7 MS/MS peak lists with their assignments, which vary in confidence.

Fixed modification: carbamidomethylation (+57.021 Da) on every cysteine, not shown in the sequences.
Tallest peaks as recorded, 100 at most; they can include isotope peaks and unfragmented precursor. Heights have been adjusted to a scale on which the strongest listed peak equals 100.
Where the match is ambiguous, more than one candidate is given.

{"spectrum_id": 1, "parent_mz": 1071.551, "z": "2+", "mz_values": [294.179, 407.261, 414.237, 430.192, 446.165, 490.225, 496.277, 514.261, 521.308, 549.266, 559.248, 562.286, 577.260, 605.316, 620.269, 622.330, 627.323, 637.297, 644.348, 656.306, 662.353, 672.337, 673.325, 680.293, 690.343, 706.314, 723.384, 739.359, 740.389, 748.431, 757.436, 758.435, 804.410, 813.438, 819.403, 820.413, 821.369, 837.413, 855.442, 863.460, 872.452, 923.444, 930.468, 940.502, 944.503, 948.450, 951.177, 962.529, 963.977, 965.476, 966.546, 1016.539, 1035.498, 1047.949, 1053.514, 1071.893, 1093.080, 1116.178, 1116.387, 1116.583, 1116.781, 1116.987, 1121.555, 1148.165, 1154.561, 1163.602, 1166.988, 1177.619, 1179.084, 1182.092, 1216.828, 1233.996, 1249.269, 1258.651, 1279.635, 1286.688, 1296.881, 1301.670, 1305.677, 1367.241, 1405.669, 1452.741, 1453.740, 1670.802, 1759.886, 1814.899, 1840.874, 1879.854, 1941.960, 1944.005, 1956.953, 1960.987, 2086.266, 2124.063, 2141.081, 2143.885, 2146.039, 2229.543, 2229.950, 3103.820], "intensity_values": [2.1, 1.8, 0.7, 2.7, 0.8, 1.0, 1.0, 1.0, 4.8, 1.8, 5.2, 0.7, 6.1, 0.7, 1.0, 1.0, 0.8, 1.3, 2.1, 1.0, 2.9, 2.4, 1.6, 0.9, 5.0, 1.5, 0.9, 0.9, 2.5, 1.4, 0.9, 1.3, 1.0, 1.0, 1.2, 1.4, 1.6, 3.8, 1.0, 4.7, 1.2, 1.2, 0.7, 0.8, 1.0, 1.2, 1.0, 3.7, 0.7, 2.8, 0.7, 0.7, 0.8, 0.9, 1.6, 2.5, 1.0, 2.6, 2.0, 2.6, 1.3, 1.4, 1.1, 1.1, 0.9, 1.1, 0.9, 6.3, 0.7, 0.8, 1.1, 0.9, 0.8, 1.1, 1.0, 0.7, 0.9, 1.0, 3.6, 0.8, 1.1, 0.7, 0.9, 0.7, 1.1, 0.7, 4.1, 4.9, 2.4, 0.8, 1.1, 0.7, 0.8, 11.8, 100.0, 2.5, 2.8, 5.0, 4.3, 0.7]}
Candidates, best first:
1) SINDFLFQSQVDNINLFK (confident, 99%)
Mods: none | Elemental formula: C98H148N24O30 | Source protein: ATP-dependent DNA helicase DDX11 (Ddx11, Q6AXC6) | Neutral mass: 2141.087 Da | Stretches of unproven order: S1-I2, N3-D4, S9-Q10, N13-I14, F17-K18
Matched peaks:
  294.179 y(2)
  407.261 y(3)
  430.192 b(4)
  490.225 int INDF
  521.308 y(4)
  549.266 a(5)
  559.248 b(5)-H2O
  577.260 b(5)
  662.353 a(6)
  672.337 b(6)-H2O
  673.325 b(6)-NH3
  690.343 b(6)
  748.431 y(6)
  819.403 b(7)-H2O
  837.413 b(7)
  863.460 y(7)
  948.450 b(8)-NH3
  962.529 y(8)
  965.476 b(8)
  1177.619 y(10)
  1279.635 b(11)
  1305.677 y(11)
  1452.741 y(12)
  1453.740 y(12) isotope
  1941.960 y(16)

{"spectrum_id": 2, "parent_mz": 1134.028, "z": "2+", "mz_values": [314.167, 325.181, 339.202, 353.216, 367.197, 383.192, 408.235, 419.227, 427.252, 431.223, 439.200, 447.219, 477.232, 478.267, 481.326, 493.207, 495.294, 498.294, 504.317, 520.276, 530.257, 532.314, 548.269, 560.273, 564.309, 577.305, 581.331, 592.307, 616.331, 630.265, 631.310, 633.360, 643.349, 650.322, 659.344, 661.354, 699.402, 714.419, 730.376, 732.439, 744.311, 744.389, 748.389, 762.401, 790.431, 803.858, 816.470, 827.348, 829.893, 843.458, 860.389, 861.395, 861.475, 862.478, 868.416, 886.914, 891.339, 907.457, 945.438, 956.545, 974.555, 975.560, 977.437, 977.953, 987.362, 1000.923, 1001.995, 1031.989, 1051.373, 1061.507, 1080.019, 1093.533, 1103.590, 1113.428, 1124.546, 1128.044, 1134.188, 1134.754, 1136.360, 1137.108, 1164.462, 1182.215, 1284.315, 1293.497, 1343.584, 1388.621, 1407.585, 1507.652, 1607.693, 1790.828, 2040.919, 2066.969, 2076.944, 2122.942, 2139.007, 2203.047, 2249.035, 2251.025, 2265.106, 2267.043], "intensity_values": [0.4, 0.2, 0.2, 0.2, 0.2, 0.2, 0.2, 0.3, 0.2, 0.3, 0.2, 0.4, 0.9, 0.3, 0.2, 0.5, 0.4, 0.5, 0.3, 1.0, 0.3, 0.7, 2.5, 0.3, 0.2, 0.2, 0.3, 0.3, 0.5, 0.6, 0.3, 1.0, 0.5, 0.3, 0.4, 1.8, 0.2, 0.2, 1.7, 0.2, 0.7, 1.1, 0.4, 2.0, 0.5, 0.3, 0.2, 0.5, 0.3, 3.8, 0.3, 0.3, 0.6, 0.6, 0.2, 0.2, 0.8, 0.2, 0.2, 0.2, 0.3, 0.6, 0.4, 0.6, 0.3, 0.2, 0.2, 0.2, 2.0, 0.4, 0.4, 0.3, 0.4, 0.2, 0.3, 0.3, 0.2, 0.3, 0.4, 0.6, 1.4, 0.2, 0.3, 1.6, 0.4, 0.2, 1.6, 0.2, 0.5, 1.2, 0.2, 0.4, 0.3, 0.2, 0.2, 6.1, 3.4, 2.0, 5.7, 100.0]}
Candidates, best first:
1) EALYALTVLEICM[Oxidation]NHCGEK (probable, 90%)
Mods: oxidation on M13 | Elemental formula: C96H155N25O32S3 | Source protein: ADP-ribosylation factor-binding protein GGA2 (Gga2, Q6P5E6) | Neutral mass: 2266.041 Da | Stretches of unproven order: E1-A2, C16-K19
Matched peaks:
  314.167 b(3)
  477.232 b(4)
  493.207 y(4)
  520.276 a(5)
  530.257 b(5)-H2O
  548.269 b(5)
  630.265 y(5)
  633.360 a(6)
  643.349 b(6)-H2O
  661.354 b(6)
  744.311 y(6)
  744.389 b(7)-H2O
  762.401 b(7)
  803.858 y(13)++
  827.348 y(7)-CH4SO
  843.458 b(8)-H2O
  860.389 y(14)++
  861.475 b(8)
  862.478 b(8) isotope
  886.914 y(15)-H2O++
  891.339 y(7)
  956.545 b(9)-H2O
  974.555 b(9)
  977.437 y(16)++
  1051.373 y(8)
  1103.590 b(10)
  1164.462 y(9)
  1293.497 y(10)
  1790.828 y(15)
  2066.969 y(17)
  2267.043 p

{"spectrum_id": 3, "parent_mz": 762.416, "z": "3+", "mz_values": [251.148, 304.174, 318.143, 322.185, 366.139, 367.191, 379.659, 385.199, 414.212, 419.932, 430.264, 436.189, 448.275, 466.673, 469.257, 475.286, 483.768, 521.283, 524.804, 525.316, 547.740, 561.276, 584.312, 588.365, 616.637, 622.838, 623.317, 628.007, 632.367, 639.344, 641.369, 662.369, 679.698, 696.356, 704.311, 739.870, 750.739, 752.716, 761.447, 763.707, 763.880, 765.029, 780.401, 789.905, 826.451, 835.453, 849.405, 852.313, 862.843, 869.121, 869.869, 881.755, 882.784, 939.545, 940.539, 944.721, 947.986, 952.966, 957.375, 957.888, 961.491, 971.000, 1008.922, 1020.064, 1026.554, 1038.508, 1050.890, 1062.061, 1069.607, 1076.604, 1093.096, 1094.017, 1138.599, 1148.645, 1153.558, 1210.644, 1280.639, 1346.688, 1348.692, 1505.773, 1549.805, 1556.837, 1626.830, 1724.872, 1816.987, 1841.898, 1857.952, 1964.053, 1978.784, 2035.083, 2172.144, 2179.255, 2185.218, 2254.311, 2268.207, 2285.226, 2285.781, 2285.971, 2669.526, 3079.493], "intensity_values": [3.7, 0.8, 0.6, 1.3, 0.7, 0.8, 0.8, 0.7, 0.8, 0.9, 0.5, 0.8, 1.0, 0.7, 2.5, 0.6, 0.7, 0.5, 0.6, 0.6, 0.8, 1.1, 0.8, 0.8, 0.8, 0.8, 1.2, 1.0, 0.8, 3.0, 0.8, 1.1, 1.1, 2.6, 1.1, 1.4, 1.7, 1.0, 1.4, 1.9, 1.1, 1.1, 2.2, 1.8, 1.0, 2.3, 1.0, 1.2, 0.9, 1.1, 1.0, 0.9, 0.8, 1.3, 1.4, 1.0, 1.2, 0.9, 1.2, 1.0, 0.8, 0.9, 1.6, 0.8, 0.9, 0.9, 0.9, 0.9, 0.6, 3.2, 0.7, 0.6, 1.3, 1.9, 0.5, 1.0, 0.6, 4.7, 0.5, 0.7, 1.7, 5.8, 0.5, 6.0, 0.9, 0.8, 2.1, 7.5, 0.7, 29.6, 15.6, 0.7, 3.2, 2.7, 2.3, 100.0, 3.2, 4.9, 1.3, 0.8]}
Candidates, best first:
1) LHAFFIPLHAEDSVFLTISK (confident, 99%)
Mods: none | Elemental formula: C110H165N25O28 | Source protein: WD repeat-containing protein 75 (Wdr75, Q3U821) | Neutral mass: 2284.226 Da | Stretches of unproven order: E11-D12, V14-F15, T17-I18, S19-K20
Matched peaks:
  251.148 b(2)
  304.174 b(3)-H2O
  322.185 b(3)
  430.264 y(4)-H2O
  448.275 y(4)
  469.257 b(4)
  475.286 int FLTI
  696.356 b(12)++
  739.870 b(13)++
  780.401 b(14)-H2O++
  826.451 b(7)
  835.453 y(15)++
  939.545 b(8)
  1026.554 b(18)++
  1076.604 b(9)
  1138.599 y(10)
  1346.688 y(12)
  1556.837 y(14)
  1724.872 b(15)
  1816.987 y(16)
  1964.053 y(17)
  2035.083 y(18)
  2172.144 y(19)
  2285.226 p

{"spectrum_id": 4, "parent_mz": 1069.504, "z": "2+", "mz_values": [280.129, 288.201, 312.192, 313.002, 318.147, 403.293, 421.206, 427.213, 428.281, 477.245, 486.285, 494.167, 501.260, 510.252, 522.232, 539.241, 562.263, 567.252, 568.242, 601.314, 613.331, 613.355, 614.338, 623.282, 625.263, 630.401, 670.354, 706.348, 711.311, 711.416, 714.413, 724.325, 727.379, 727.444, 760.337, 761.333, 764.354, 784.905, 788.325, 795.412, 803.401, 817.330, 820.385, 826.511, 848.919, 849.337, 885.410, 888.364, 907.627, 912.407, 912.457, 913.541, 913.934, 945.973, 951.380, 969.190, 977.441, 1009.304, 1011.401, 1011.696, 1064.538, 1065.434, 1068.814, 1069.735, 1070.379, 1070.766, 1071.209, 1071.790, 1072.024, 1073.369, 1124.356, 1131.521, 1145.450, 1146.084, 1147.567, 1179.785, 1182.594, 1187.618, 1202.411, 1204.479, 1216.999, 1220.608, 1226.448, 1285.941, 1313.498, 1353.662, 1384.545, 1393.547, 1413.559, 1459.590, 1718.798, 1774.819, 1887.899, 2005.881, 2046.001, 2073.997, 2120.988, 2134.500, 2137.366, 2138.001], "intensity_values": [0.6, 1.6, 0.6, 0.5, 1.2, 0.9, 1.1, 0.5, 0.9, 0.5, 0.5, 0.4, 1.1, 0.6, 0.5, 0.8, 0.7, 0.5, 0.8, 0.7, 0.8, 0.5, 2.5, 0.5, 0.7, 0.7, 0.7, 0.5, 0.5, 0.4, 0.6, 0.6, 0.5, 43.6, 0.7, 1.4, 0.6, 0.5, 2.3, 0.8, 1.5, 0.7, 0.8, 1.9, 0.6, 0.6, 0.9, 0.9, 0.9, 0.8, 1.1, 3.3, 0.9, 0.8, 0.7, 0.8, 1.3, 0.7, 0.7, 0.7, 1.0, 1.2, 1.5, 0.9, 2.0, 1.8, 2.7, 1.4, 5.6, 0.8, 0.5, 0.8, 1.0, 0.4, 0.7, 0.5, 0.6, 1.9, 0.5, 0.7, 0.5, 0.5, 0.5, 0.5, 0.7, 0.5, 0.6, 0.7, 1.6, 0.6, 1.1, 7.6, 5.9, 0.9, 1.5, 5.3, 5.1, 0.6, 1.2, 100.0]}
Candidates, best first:
1) SYIGM[Oxidation]GYYNCSVPQTILR (confident, 99%)
Mods: oxidation on M5 | Elemental formula: C94H144N24O29S2 | Source protein: Glycine dehydrogenase (decarboxylating), mitochondrial (Gldc, Q91W43) | Neutral mass: 2136.993 Da | Stretches of unproven order: S1-Y2, P13-I16, L17-R18
Matched peaks:
  288.201 y(2)
  318.147 int IGM[Oxidation]
  421.206 b(4)
  568.242 b(5)
  625.263 b(6)
  724.325 b(7)-CH4SO
  727.444 y(6)
  788.325 b(7)
  826.511 y(7)
  913.541 y(8)
  951.380 b(8)
  1065.434 b(9)
  1187.618 y(10)
  1393.547 b(12)-H2O
  1774.819 y(15)
  1887.899 y(16)
  2138.001 p

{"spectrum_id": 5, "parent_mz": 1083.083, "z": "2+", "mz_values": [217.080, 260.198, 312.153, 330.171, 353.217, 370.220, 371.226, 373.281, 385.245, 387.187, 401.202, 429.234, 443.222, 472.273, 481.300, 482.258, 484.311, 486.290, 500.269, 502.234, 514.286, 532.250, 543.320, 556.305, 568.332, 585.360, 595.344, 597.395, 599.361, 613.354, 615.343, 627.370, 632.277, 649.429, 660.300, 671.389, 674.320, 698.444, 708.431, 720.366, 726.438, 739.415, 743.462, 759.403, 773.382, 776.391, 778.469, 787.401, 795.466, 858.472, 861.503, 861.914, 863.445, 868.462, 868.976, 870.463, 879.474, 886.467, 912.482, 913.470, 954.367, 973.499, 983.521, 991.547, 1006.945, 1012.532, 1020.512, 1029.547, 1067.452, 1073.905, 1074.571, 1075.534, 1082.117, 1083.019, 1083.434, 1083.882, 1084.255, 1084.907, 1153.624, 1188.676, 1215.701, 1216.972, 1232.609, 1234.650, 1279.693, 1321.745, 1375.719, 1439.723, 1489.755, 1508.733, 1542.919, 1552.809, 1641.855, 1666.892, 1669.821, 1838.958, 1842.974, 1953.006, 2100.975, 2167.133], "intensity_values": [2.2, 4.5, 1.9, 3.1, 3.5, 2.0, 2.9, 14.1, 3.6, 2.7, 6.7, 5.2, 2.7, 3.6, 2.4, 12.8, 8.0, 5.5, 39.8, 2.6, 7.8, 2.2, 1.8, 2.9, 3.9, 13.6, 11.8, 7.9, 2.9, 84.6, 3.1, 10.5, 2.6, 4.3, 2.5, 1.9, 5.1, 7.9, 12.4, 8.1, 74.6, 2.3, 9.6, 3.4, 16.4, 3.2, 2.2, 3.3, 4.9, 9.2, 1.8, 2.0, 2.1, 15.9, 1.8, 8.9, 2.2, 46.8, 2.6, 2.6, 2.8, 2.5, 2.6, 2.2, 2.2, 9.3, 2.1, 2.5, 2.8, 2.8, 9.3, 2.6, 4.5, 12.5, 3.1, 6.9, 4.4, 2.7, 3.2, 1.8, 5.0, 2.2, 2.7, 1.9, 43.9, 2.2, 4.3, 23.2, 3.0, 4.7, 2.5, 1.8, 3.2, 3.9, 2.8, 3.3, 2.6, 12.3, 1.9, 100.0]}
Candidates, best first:
1) VLESALLCPVASM[Oxidation]EYILLK (confident, 99%)
Mods: oxidation on M13 | Elemental formula: C98H165N21O29S2 | Source protein: HEAT repeat-containing protein 3 (Heatr3, Q8BQM4) | Neutral mass: 2164.151 Da | Stretches of unproven order: V1-L2, V10-A11, S12-M13, Y15-I16, L18-K19
Matched peaks:
  217.080 int ES
  260.198 y(2)
  373.281 y(3)
  385.245 int SALL
  401.202 int LESA
  429.234 b(4)
  472.273 a(5)
  482.258 b(5)-H2O
  500.269 b(5)
  502.234 int PVASM[Oxidation]
  585.360 a(6)
  595.344 b(6)-H2O
  613.354 b(6)
  649.429 y(5)
  698.444 a(7)
  708.431 b(7)-H2O
  720.366 y(12)++
  726.438 b(7)
  778.469 y(6)
  858.472 a(8)
  861.503 y(7)-CH4SO
  868.462 b(8)-H2O
  886.467 b(8)
  912.482 y(16)++
  983.521 b(9)
  1012.532 y(8)
  1074.571 p-NH3++
  1153.624 b(11)
  1215.701 y(11)-CH4SO
  1279.693 y(11)
  1375.719 y(12)-CH4SO
  1439.723 y(12)
  1552.809 y(13)
  1953.006 y(17)

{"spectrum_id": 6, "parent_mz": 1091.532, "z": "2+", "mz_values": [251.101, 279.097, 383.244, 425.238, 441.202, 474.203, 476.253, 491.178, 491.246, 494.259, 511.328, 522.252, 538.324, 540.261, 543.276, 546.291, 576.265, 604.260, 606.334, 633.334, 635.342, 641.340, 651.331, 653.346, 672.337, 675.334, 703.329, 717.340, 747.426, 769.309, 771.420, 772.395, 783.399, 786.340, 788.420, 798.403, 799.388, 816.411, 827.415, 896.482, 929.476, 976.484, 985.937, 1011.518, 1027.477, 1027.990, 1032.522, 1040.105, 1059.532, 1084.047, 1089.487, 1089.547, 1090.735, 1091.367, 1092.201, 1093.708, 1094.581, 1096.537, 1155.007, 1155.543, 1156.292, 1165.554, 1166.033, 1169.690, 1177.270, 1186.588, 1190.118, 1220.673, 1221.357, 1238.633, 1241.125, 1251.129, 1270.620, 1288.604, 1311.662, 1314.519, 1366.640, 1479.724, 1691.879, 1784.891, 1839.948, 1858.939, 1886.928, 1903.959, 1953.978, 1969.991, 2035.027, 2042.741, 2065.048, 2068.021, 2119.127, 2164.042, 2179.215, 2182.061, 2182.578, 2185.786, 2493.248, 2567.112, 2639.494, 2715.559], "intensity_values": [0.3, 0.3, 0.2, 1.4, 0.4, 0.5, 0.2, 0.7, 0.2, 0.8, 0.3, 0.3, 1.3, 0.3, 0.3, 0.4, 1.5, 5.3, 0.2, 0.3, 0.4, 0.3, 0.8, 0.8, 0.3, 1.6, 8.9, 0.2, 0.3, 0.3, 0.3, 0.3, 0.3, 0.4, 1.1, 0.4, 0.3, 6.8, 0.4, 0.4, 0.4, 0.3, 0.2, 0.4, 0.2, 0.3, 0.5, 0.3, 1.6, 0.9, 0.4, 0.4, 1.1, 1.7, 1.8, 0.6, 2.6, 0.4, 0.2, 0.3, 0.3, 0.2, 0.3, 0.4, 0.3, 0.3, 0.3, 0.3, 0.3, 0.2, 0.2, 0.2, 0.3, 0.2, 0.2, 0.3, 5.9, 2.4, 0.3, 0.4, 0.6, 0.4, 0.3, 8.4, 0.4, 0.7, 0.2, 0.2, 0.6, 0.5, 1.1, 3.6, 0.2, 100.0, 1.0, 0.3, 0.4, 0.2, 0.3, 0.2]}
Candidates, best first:
1) DYPDLVLPNFDM[Oxidation]LYSHVK (possible, 60%)
2) none of these (possible, 40%)
Neutral mass: 2181.049 Da
Matched peaks:
  251.101 a(2)
  279.097 b(2)
  425.238 int PDLV
  491.178 b(4)
  538.324 int PDLVL
  576.265 a(5)
  604.260 b(5)
  633.334 y(5)
  675.334 a(6)
  703.329 b(6)
  788.420 a(7)
  798.403 b(7)-H2O
  816.411 b(7)
  1059.532 p-CH4SO++
  1155.543 y(9)
  1366.640 y(11)
  1479.724 y(12)
  1691.879 y(14)
  1839.948 y(16)-CH4SO
  1886.928 y(16)-NH3
  1903.959 y(16)

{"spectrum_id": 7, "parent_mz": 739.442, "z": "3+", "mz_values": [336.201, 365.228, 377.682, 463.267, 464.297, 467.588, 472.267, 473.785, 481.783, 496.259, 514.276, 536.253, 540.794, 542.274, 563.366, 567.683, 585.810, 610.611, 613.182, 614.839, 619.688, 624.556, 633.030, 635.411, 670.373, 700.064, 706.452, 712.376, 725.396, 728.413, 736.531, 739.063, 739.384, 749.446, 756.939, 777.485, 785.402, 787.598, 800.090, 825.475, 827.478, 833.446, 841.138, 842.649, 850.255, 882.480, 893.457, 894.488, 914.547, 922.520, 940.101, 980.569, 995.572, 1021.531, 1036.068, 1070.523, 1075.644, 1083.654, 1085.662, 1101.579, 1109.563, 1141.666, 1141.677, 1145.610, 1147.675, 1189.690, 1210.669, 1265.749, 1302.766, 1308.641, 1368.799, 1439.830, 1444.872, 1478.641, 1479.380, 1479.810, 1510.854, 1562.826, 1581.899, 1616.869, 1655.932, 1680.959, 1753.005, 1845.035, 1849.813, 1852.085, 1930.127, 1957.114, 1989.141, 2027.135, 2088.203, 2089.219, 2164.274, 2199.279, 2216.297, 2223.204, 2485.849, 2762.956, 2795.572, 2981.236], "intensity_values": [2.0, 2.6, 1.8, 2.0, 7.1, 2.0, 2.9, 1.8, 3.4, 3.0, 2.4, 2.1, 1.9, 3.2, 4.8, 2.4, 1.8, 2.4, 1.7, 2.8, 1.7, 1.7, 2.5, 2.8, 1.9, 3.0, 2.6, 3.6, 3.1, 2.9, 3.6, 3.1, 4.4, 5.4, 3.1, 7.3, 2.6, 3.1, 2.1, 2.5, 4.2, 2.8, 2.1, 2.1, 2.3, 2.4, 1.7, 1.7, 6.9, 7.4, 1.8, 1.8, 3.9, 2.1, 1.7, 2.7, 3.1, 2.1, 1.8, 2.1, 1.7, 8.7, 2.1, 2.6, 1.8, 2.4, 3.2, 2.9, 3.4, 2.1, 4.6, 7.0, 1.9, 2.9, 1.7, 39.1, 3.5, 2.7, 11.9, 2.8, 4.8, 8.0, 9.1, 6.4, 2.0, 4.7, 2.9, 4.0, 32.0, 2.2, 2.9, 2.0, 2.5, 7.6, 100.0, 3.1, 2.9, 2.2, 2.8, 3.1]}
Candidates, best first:
1) KVHVVWVNIGGLHAAVYLLK (confident, 99%)
Mods: none | Elemental formula: C107H170N28O23 | Source protein: tRNA (guanine(6)-N(2))-methyltransferase THUMP3 (Thumpd3, P97770) | Neutral mass: 2215.304 Da | Stretches of unproven order: L19-K20
Matched peaks:
  336.201 int VHV
  365.228 b(3)
  464.297 b(4)
  481.783 b(8)++
  563.366 b(5)
  635.411 y(5)
  706.452 y(6)
  749.446 b(6)
  777.485 y(7)
  827.478 y(15)++
  914.547 y(8)
  922.520 b(17)++
  1075.644 b(9)
  1141.677 y(11)
  1189.690 b(11)
  1302.766 b(12)
  1368.799 y(13)
  1439.830 b(13)
  1510.854 b(14)
  1581.899 b(15)
  1680.959 b(16)
  1753.005 y(16)
  1852.085 y(17)
  1957.114 b(18)
  1989.141 y(18)
  2088.203 y(19)
  2089.219 y(19) isotope
  2216.297 p

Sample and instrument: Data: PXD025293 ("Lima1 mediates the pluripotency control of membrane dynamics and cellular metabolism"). Sampled organism(s): Mus musculus. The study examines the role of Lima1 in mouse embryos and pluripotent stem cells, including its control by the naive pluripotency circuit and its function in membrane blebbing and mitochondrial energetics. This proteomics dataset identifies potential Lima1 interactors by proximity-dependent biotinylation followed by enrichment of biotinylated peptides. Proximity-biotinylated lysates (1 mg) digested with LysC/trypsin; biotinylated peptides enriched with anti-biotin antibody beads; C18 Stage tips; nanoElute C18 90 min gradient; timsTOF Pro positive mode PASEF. Enzyme: trypsin. Measured on timsTOF Pro. The software merged each recognised isotope cluster into one peak at charge 1.